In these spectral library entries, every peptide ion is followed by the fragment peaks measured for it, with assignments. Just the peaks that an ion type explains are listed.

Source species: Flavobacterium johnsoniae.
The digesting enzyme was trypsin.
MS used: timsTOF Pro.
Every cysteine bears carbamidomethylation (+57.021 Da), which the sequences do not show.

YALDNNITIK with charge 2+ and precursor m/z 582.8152
• (207.111 4) = a2
• (235.110 3) = b2
• (361.245 12) = y3
• (457.207 9) = int(LDNN)
• (588.370 8) = y5
• (691.314 8) = b6
• (702.410 18) = y6
• (800.429 6) = y7-NH3
• (817.452 53) = y7
• (912.520 6) = y8-H2O
• (930.526 100) = y8
• (1001.558 30) = y9
Match confidence: 0.99

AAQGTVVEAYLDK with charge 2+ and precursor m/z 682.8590
• (262.140 8) = y2
• (375.227 14) = y3
• (411.205 9) = b5-H2O
• (429.215 8) = b5
• (538.288 28) = y4
• (603.314 15) = y11-NH3(2+)
• (609.321 29) = y5
• (638.817 8) = y12-NH3(2+)
• (673.854 29) = precursor-H2O(2+)
• (738.369 47) = y6
• (837.436 91) = y7
• (936.508 28) = y8
• (1019.532 14) = y9-H2O
• (1037.550 20) = y9
• (1076.560 9) = y10-H2O
• (1094.574 100) = y10
• (1204.617 68) = y11-H2O
• (1222.616 39) = y11
Match confidence: 0.99

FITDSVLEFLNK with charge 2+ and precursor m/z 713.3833
• (217.081 3) = int(TD)
• (233.164 14) = a2
• (244.129 3) = y2-NH3
• (261.157 16) = b2
• (304.115 3) = int(TDS)
• (362.208 14) = b3
• (374.236 8) = y3
• (417.195 10) = int(ITDS)
• (475.265 2) = y8(2+)
• (477.242 5) = b4
• (503.287 10) = int(LEFL)
• (521.305 24) = y4
• (546.250 8) = b5-H2O
• (564.267 9) = b5
• (583.318 2) = y10(2+)
• (645.322 15) = b6-H2O
• (650.346 22) = y5
• (663.337 5) = b6
• (704.881 9) = precursor-NH3(2+)
• (745.431 3) = y6-H2O
• (763.433 34) = y6
• (862.503 21) = y7
• (887.451 3) = b8-H2O
• (905.452 7) = b8
• (949.530 31) = y8
• (1064.556 44) = y9
• (1165.610 100) = b10
Match confidence: 0.99

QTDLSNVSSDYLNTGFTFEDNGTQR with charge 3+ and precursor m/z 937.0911
• (392.181 8) = int(DYL)
• (404.224 9) = y3
• (461.250 9) = y4
• (545.255 14) = b5
• (558.259 8) = y5-NH3
• (575.293 14) = y5
• (607.780 14) = y10(2+)
• (659.303 9) = b6
• (690.318 51) = y6
• (740.354 14) = b7-H2O
• (741.345 57) = b7-NH3
• (758.363 27) = b7
• (819.362 100) = y7
• (845.408 12) = b8
• (966.436 85) = y8
• (1047.453 14) = b10
• (1067.482 97) = y9
• (1210.534 25) = b11
• (1214.557 30) = y10
• (1253.552 27) = y11-H2O
• (1271.580 28) = y11
• (1372.616 26) = y12
• (1486.651 9) = y13
• (1520.687 25) = b14-H2O
• (1577.708 57) = b15-H2O
• (1595.700 17) = b15
• (1762.786 18) = y15
• (1825.813 24) = b17-H2O
• (1843.851 25) = b17
• (2033.910 26) = y18-H2O
• (2051.896 32) = y18
• (2247.987 17) = y20-NH3
• (2264.983 10) = y20
Match confidence: 0.99